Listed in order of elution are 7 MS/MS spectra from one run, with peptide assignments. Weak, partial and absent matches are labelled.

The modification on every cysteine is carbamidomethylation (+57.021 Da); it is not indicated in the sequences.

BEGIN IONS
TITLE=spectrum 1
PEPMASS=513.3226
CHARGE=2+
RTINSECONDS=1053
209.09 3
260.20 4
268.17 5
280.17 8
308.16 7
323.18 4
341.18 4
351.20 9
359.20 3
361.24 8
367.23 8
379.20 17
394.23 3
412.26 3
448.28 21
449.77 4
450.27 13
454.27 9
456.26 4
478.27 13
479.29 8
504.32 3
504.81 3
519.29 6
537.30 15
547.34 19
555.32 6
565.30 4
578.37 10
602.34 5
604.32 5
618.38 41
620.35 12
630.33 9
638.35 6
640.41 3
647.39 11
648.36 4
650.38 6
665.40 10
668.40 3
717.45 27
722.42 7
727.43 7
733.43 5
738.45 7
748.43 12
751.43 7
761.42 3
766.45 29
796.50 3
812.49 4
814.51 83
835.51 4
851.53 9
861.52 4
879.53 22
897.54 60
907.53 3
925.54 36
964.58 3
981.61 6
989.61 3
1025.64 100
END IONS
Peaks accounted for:
  260.20 y_2 +IK
  361.24 y_3 +T
  448.28 y_4 +S
  618.38 y_6 +AV
  717.45 y_7 +V
  814.51 y_8 +P
  897.54 y_9 +T(-h2o)
  578.37 b_6
  665.40 b_7 +S
  766.45 b_8 +T
  879.53 b_9 +I
  796.50 y_8-H2O
  647.39 b_7-H2O
  748.43 b_8-H2O
  861.52 b_9-H2O
  738.45 a_8
  851.53 a_9
  504.32 parent-H2O^2
  504.81 parent-NH3^2
  1025.64 parent
  268.17 internal PVA
  280.17 internal T(-h2o)PV
  351.20 internal T(-h2o)PVA
  367.23 internal PVAV
  454.27 internal PVAVS
  555.32 internal PVAVST
Best hit: KT(-h2o)PVAVSTIK, probability 0.90
Precursor error: +2.5 ppm | Bond coverage: 8 of 9

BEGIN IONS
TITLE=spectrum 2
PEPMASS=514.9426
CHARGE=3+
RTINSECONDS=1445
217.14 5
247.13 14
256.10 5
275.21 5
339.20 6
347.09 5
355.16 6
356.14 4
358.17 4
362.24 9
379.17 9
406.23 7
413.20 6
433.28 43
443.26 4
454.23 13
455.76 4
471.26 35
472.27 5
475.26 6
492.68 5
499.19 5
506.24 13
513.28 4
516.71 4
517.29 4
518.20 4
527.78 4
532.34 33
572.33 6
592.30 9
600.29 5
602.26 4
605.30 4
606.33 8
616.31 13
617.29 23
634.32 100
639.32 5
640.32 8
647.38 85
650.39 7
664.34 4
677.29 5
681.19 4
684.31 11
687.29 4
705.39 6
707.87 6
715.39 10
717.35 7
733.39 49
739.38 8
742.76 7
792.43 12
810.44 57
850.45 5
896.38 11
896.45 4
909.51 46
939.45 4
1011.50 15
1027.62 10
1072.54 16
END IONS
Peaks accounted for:
  275.21 y_2 +KK
  362.24 y_3 +S
  433.28 y_4 +A
  532.34 y_5 +V
  647.38 y_6 +D
  810.44 y_7 +Y
  909.51 y_8 +V
  707.87 y_12^2
  358.17 b_3 +KN(deam)N
  471.26 b_4 +L
  634.32 b_5 +Y
  733.39 b_6 +V
  896.45 b_7 +Y
  506.24 b_8^2 +D
  792.43 y_7-H2O
  527.78 y_9-H2O^2
  454.23 b_4-NH3
  616.31 b_5-H2O
  617.29 b_5-NH3
  715.39 b_6-H2O
  705.39 a_6
Best hit: KN(deam)NLYVYDVASKK, probability 0.80; KNN(deam)LYVYDVASKK, probability 0.20
Source protein: Peptidase family S9B, dipeptidylpeptidase IV domain protein (Fjoh_1419, A5FK22) | Position in protein: 156-168 | Species: Flavobacterium johnsoniae

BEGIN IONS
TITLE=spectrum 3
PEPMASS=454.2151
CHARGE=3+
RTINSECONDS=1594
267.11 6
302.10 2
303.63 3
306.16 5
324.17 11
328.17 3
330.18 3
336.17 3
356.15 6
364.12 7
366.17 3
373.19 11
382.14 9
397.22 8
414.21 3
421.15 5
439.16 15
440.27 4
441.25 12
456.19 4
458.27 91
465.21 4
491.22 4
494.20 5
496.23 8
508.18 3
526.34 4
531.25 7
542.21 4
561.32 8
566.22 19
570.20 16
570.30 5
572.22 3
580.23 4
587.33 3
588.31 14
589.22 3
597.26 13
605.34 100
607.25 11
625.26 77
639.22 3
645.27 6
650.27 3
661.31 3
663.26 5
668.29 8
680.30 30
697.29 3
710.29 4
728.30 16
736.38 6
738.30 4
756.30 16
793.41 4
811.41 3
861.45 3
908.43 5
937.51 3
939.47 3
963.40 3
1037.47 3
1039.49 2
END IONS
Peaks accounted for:
  458.27 y_4
  605.34 y_5 +F
  736.38 y_6 +M
  793.41 y_7 +G
  908.43 y_8 +D
  1037.47 y_9 +E
  324.17 b_3 +SVH
  625.26 b_6 +EDG
  756.30 b_7 +M
  440.27 y_4-H2O
  441.25 y_4-NH3
  587.33 y_5-H2O
  588.31 y_5-NH3
  306.16 b_3-H2O
  607.25 b_6-H2O
  597.26 a_6
  728.30 a_7
  267.11 internal HE
  302.10 internal EDG
  382.14 internal HED
  439.16 internal HEDG
Best hit: SVHEDGMFLT(-h2o)SR, probability 0.50; SVHEDGMFLTS(-h2o)R, probability 0.35
Source protein: Large ribosomal subunit protein uL16 (rplP, A5FMZ3) | Position in protein: 36-47 | Species: Flavobacterium johnsoniae

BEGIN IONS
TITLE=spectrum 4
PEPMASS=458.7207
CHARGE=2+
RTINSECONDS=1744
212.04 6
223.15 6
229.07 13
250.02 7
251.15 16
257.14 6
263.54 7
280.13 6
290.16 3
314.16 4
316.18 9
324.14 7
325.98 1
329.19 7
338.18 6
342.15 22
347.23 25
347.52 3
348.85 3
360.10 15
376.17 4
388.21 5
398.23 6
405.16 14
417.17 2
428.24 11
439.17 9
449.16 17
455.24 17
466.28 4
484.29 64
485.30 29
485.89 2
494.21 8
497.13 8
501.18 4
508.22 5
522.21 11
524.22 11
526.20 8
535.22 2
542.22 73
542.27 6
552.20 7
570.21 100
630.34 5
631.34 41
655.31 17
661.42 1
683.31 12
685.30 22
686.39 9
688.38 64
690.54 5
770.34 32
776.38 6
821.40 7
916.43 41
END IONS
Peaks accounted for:
  347.23 y_3 +ISK
  484.29 y_4 +H
  631.34 y_5 +F
  316.18 y_5^2
  688.38 y_6 +G
  229.07 b_2 +MN(-nh3)
  570.21 b_5 +GFH
  683.31 b_6 +I
  342.15 b_6^2
  770.34 b_7 +S
  466.28 y_4-H2O
  212.04 b_2-NH3
  552.20 b_5-H2O
  542.22 a_5
  916.43 parent
  251.15 internal HI
  338.18 internal HIS
  439.17 internal N(-nh3)GFH
  455.24 internal GFHI
Best hit: MN(-nh3)GFHISK, probability 0.65

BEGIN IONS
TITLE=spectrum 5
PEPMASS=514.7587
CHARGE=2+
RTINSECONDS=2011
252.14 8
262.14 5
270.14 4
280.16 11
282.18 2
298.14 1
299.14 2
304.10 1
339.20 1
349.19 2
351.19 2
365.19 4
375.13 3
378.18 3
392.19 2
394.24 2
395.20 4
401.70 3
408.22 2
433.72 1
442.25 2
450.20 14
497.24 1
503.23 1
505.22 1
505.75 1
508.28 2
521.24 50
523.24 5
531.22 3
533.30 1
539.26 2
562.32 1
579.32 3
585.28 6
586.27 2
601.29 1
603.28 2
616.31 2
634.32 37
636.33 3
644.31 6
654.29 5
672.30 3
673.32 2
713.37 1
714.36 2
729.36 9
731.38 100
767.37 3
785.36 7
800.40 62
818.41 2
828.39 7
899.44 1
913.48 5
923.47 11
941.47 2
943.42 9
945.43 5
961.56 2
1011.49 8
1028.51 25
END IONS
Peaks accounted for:
  262.14 y_2 +DK
  450.20 y_4 +GM
  521.24 y_5 +A
  634.32 y_6 +L
  731.38 y_7 +P
  800.40 y_8 +S(-h2o)
  913.48 y_9 +L
  298.14 b_3 +DLS(-h2o)
  395.20 b_4 +P
  508.28 b_5 +L
  579.32 b_6 +A
  636.33 b_7 +G
  767.37 b_8 +M
  503.23 y_5-H2O
  616.31 y_6-H2O
  713.37 y_7-H2O
  714.36 y_7-NH3
  392.19 y_8-NH3^2
  270.14 a_3
  505.75 parent-H2O^2
  1028.51 parent
  282.18 internal PLA
  304.10 internal GMD
  339.20 internal PLAG
  375.13 internal AGMD
Best hit: DLS(-h2o)PLAGMDK, probability 0.90
Precursor error: +2.0 ppm | Bond coverage: 8 of 9 | Source protein: Small ribosomal subunit protein uS3 (rpsC, A5FMZ4) | Position in protein: 211-220 | Species: Flavobacterium johnsoniae

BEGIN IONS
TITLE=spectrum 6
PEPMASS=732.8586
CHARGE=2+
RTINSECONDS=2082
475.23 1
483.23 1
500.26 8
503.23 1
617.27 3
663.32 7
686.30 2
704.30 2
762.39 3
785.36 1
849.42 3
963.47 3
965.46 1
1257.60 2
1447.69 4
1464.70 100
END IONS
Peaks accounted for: nothing assigned
Best hit: unassigned

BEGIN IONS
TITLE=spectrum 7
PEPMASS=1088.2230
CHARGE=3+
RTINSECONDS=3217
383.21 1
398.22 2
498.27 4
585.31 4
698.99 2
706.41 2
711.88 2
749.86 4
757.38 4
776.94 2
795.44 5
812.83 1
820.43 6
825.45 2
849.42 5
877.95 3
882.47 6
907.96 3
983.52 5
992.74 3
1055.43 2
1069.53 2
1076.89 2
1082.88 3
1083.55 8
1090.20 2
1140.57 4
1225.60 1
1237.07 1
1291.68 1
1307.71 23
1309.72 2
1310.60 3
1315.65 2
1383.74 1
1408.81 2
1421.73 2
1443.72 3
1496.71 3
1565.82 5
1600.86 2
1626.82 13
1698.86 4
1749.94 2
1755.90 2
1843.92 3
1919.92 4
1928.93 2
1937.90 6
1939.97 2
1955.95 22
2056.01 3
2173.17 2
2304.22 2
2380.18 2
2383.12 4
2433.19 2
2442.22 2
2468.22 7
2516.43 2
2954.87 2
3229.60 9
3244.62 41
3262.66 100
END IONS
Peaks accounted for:
  498.27 y_4
  585.31 y_5 +S
  795.44 y_7 +PL
  398.22 y_7^2
  882.47 y_8 +S
  983.52 y_9 +T
  1307.71 y_12 +PNL
  1421.73 y_13 +N
  1565.82 y_15 +GS
  1749.94 y_17 +LA
  820.43 b_8
  757.38 b_14^2
  1626.82 b_15 +L
  877.95 b_17^2 +AG
  1955.95 b_19 +SN
  1140.57 b_22^2 +PNL
  2468.22 b_24 +TS
  1496.71 b_14-NH3
  1225.60 b_24-H2O^2
  3262.66 parent
Best hit: LAHVANVDPFYNTALAGSNPNLTSPLSFGFK, probability 0.90
Precursor error: +0.4 ppm | Bond coverage: 12 of 30 | Specificity: one end was not made by the enzyme

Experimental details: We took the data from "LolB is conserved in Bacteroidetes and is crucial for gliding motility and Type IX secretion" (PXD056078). The biological material was derived from Flavobacterium johnsoniae. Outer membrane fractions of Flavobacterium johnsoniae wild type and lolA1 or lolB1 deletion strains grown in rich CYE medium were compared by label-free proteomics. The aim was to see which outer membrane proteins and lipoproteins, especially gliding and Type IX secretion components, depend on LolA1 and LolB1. Proteolysis was carried out with trypsin. Measured on timsTOF Pro.